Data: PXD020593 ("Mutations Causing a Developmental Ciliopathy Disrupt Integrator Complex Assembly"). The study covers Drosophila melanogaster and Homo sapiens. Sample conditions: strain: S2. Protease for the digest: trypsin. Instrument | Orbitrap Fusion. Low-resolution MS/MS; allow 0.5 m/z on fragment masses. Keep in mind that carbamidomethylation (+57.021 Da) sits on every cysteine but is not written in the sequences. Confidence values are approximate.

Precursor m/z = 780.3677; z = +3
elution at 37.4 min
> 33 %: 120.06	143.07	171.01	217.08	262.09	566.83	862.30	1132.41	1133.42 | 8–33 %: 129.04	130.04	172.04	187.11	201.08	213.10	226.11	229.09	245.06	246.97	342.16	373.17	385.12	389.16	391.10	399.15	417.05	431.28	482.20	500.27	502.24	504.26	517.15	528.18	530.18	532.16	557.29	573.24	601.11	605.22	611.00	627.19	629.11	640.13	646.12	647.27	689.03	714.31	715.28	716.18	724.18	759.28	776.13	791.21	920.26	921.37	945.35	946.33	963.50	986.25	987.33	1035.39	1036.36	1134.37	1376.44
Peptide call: AVMDLANFTPFPDEWTIEDK
Reliability: near certain, 99%
Runners-up: nothing close
PTMs: none; Monoisotopic mass: 2338.0828 Da; Intensity explained: 62%; Backbone bonds with an ion: 16 of 19; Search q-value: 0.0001; Measured neutral mass: 2338.081 Da
Peak labels: 120.06 imm(F) | 129.04 y1-H2O | 143.07 a2 | 171.01 b2 | 245.06 y2-NH3 | 262.09 y2 | 391.10 y3 | 399.15 b4-H2O | 417.05 b4 | 504.26 y4 | 530.18 b5 | 566.83 y9(2+) | 573.24 a6 | 601.11 b6 | 605.22 y5 | 640.13 y10(2+) | 689.03 y11(2+) | 715.28 b7 | 791.21 y6 | 862.30 b8 | 920.26 y7 | 945.35 b9-H2O | 963.50 b9 | 1035.39 y8 | 1036.36 y8 13C | 1132.41 y9 | 1133.42 y9 13C | 1376.44 y11